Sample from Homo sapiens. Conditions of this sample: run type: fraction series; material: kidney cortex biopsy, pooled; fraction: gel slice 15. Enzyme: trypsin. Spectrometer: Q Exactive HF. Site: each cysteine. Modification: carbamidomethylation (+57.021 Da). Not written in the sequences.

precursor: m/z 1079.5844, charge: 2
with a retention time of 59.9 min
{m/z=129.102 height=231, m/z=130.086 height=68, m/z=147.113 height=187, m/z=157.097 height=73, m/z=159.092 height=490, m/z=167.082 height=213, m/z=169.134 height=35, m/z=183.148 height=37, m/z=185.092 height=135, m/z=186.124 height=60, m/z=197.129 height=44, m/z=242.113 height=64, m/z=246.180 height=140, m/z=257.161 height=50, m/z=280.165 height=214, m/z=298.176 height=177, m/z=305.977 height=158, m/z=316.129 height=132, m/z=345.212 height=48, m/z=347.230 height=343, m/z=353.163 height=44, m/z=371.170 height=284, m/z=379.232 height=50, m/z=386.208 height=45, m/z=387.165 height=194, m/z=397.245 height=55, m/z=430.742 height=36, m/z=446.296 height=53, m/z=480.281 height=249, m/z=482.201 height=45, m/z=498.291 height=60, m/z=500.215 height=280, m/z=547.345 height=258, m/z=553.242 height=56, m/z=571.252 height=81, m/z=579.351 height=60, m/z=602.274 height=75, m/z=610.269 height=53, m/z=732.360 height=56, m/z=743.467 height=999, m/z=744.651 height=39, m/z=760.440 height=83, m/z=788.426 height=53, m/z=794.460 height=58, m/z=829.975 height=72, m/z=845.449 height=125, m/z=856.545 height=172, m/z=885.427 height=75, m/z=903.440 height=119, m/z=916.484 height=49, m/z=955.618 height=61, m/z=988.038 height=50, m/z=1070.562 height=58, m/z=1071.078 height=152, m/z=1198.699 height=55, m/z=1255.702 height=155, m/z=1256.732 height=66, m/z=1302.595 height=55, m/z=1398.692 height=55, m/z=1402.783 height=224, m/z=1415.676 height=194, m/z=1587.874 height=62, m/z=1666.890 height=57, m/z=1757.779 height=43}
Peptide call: (+42.01)-AAWEAGKFGNEVIPVTVTVK (confidence 70%)
Annotation:
{m/z=129.102 height=231 id=y(1)-H2O+, m/z=130.086 height=68 id=y(1)-NH3+, m/z=147.113 height=187 id=y(1)+, m/z=157.097 height=73 id=a(2)+, m/z=159.092 height=490 id=W immonium, m/z=167.082 height=213 id=b(2)-H2O+, m/z=169.134 height=35 id=int PV-CO, m/z=183.148 height=37 id=none, m/z=185.092 height=135 id=b(2)+, m/z=186.124 height=60 id=int GK, m/z=197.129 height=44 id=int PV, m/z=242.113 height=64 id=none, m/z=246.180 height=140 id=y(2)+, m/z=257.161 height=50 id=int AGK, m/z=280.165 height=214 id=int PVT-H2O, m/z=298.176 height=177 id=int PVT, m/z=305.977 height=158 id=none, m/z=316.129 height=132 id=int WE, m/z=345.212 height=48 id=none, m/z=347.230 height=343 id=y(3)+, m/z=353.163 height=44 id=b(3)-H2O+, m/z=371.170 height=284 id=b(3)+, m/z=379.232 height=50 id=none, m/z=386.208 height=45 id=none, m/z=387.165 height=194 id=int AWE, m/z=397.245 height=55 id=int PVTV, m/z=430.742 height=36 id=none, m/z=446.296 height=53 id=y(4)+, m/z=480.281 height=249 id=none, m/z=482.201 height=45 id=b(4)-H2O+, m/z=498.291 height=60 id=int PVTVT, m/z=500.215 height=280 id=b(4)+, m/z=547.345 height=258 id=y(5)+, m/z=553.242 height=56 id=b(5)-H2O+, m/z=571.252 height=81 id=b(5)+, m/z=579.351 height=60 id=none, m/z=602.274 height=75 id=b(11)++, m/z=610.269 height=53 id=b(6)-H2O+, m/z=732.360 height=56 id=none, m/z=743.467 height=999 id=y(7)+, m/z=744.651 height=39 id=none, m/z=760.440 height=83 id=none, m/z=788.426 height=53 id=none, m/z=794.460 height=58 id=y(15)++, m/z=829.975 height=72 id=y(16)++, m/z=845.449 height=125 id=none, m/z=856.545 height=172 id=y(8)+, m/z=885.427 height=75 id=b(8)-H2O+, m/z=903.440 height=119 id=b(8)+, m/z=916.484 height=49 id=none, m/z=955.618 height=61 id=y(9)+, m/z=988.038 height=50 id=none, m/z=1070.562 height=58 id=parent-H2O++, m/z=1071.078 height=152 id=parent-NH3++, m/z=1198.699 height=55 id=y(11)+, m/z=1255.702 height=155 id=y(12)+, m/z=1256.732 height=66 id=none, m/z=1302.595 height=55 id=b(12)+, m/z=1398.692 height=55 id=none, m/z=1402.783 height=224 id=y(13)+, m/z=1415.676 height=194 id=b(13)+, m/z=1587.874 height=62 id=none, m/z=1666.890 height=57 id=none, m/z=1757.779 height=43 id=none}